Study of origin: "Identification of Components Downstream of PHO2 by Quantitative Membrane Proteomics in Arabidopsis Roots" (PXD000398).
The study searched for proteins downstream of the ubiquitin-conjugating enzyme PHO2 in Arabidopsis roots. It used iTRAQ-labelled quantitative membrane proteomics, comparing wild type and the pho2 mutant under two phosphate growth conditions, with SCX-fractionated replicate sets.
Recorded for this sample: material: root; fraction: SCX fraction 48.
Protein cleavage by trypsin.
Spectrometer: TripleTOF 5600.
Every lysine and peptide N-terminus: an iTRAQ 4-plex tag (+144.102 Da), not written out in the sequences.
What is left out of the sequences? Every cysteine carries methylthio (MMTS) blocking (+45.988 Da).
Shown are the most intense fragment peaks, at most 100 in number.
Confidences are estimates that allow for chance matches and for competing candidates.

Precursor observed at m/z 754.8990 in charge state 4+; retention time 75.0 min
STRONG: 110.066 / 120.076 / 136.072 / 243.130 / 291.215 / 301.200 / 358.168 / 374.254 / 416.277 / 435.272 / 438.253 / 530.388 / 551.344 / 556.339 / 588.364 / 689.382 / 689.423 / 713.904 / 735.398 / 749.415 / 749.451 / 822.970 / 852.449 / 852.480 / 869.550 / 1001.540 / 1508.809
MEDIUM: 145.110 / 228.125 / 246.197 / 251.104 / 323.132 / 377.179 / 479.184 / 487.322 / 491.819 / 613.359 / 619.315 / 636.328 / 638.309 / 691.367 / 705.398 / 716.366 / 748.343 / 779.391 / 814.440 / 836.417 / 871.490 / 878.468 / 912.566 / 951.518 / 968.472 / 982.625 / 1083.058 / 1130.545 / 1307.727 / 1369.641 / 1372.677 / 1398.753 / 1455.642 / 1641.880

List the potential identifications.
1. IKPQNIENSNAFLEDYVSDLM[+15.9949]K (prob. 0.99)

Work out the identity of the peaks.
749.415 b11^2, 291.215 y1, 1001.540 b15^2, 869.550 b5, 551.344 y3, 435.272 b5^2, 713.904 b10^2, 530.388 b2, 556.339 b7^2, 852.449 y6, 438.253 y2, 374.254 y2-CH4SO, 982.625 b6, 145.110 cleaved tag, 613.359 b8^2, 814.440 b12-NH3^2, 1372.677 y10, 1083.058 b16^2, 491.819 b6^2, 705.398 b10-NH3^2, 1130.545 y8

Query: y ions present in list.
y1, y2, y3, y6, y8 and y10.